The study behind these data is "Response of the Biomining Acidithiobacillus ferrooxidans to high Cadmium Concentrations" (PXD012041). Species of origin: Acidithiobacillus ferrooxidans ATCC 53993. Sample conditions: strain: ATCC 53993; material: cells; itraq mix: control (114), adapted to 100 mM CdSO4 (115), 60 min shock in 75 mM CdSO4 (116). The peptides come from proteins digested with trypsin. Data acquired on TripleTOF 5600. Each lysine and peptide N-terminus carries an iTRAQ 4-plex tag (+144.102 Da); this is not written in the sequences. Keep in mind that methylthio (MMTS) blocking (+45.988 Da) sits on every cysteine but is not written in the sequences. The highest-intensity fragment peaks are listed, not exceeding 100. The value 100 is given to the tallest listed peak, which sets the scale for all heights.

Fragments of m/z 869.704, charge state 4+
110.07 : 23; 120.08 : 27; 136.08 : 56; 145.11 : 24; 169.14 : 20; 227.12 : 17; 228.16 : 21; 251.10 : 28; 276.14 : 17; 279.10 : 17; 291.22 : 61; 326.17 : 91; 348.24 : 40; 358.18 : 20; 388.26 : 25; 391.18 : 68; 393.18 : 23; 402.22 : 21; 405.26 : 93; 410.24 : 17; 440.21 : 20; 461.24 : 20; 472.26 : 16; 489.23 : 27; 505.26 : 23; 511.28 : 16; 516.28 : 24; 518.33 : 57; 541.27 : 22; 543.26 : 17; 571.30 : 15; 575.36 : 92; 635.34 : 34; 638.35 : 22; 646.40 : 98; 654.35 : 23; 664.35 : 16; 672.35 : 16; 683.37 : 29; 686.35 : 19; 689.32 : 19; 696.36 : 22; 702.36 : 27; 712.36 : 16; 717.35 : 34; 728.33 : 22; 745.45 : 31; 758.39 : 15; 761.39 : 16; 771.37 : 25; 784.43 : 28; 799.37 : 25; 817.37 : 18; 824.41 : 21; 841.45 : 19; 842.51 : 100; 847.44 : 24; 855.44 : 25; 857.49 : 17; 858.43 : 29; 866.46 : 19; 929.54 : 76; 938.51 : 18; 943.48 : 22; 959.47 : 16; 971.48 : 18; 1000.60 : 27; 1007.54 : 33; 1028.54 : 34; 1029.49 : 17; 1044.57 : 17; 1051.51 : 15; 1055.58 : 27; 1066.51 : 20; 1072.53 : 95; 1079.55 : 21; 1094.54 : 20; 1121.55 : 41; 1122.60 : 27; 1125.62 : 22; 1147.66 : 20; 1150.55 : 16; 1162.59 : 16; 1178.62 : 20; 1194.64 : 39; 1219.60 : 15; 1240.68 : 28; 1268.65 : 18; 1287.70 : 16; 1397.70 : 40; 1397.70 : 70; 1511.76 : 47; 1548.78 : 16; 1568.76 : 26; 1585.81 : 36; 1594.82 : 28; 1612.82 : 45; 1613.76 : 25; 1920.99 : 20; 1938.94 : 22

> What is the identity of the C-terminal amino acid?
Lysine, symbol K.

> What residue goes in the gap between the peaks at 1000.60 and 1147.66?
The difference is 147.06, which corresponds to phenylalanine (F), residue mass 147.07.

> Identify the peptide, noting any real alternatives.
MDPVRDITPVENTPIDYLDFASPVAGLGGK (prob. 99%)

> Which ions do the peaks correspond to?
120.08 [imm. F] | 136.08 [imm. Y] | 291.22 [y1] | 326.17 [internal PVE] | 348.24 [y2] | 391.18 [b2] | 405.26 [y3] | 505.26 [internal IDYL] | 518.33 [y4] | 575.36 [y5] | 646.40 [y6] | 717.35 [internal PIDYLD] | 761.39 [y14-NH3(2+)] | 842.51 [y8] | 855.44 [b14(2+)] | 858.43 [b6] | 929.54 [y9] | 1000.60 [y10] | 1147.66 [y11] | 1397.70 [b11] | 1511.76 [b12] | 1594.82 [b13-H2O] | 1612.82 [b13]

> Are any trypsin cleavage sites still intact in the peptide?
n = 1; after R5.

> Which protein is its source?
4-hydroxy-3-polyprenylbenzoate decarboxylase (DN052_08460, A0A2W1K393), residues 418 to 447.